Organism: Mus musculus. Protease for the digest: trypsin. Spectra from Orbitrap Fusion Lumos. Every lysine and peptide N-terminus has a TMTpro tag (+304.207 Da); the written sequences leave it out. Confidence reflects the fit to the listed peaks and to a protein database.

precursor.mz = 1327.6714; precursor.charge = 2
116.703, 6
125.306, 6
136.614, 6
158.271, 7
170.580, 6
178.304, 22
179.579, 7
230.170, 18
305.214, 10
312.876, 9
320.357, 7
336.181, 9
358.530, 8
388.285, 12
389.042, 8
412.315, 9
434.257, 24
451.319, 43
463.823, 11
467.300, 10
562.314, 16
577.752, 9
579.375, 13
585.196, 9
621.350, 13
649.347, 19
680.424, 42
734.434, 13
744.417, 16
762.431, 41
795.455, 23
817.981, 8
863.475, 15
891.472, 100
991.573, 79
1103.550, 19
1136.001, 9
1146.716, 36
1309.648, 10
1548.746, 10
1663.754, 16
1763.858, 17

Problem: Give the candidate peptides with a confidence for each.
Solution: EQSLEPDAATSDDPVDTQK [99%]

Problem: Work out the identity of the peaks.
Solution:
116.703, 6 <none>
125.306, 6 <none>
136.614, 6 <none>
158.271, 7 <none>
170.580, 6 <none>
178.304, 22 <none>
179.579, 7 <none>
230.170, 18 <none>
305.214, 10 <intact tag>
312.876, 9 <none>
320.357, 7 <none>
336.181, 9 <none>
358.530, 8 <none>
388.285, 12 <none>
389.042, 8 <none>
412.315, 9 <none>
434.257, 24 <b1>
451.319, 43 <y1>
463.823, 11 <none>
467.300, 10 <none>
562.314, 16 <b2>
577.752, 9 <none>
579.375, 13 <y2>
585.196, 9 <none>
621.350, 13 <a3>
649.347, 19 <b3>
680.424, 42 <y3>
734.434, 13 <a4>
744.417, 16 <b4-H2O>
762.431, 41 <b4>
795.455, 23 <y4>
817.981, 8 <none>
863.475, 15 <a5>
891.472, 100 <b5>
991.573, 79 <y6>
1103.550, 19 <b7>
1136.001, 9 <none>
1146.716, 36 <none>
1309.648, 10 <none>
1548.746, 10 <none>
1663.754, 16 <b13>
1763.858, 17 <y14>